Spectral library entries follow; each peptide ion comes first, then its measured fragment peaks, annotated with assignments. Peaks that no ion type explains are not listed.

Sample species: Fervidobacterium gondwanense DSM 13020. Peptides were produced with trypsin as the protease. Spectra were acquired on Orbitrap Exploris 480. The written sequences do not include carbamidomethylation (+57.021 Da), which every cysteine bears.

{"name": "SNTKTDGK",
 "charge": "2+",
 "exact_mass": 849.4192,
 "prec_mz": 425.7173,
 "ions": [[129.102, 65, "y_1-18"], [130.086, 12, "y_1-17"], [147.114, 10, "y_1"], [174.088, 7, "a_2"], [184.072, 5, "b_2-18"], [185.056, 13, "b_2-17"], [186.125, 19, "y_2-18"], [187.108, 5, "y_2-17"], [202.082, 43, "b_2"], [204.135, 100, "y_2"], [212.139, 8, "internal TK-18"], [230.150, 17, "internal TK"], [303.131, 6, "b_3"], [316.176, 6, "y_6-18^2+"], [319.163, 15, "y_3"], [345.177, 9, "internal KTD"], [373.195, 8, "y_7-18^2+"], [373.687, 9, "y_7-17^2+"], [382.199, 9, "y_7^2+"], [402.198, 9, "y_4-18"], [416.711, 6, "precursor-18^2+"], [417.210, 9, "precursor-17^2+"], [420.207, 33, "y_4"], [446.226, 10, "internal TKTD"], [530.292, 5, "y_5-18"], [548.301, 24, "y_5"], [629.279, 8, "b_6-18"], [631.343, 12, "y_6-18"], [647.303, 25, "b_6"], [649.350, 52, "y_6"]]}
Match confidence: 99%

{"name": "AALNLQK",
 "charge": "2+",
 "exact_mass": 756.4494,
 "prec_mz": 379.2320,
 "ions": [[143.082, 100, "b_2"], [147.113, 43, "y_1"], [275.171, 46, "y_2"], [388.256, 56, "y_3"], [502.298, 64, "y_4"], [615.380, 54, "y_5"]]}
Match confidence: 98%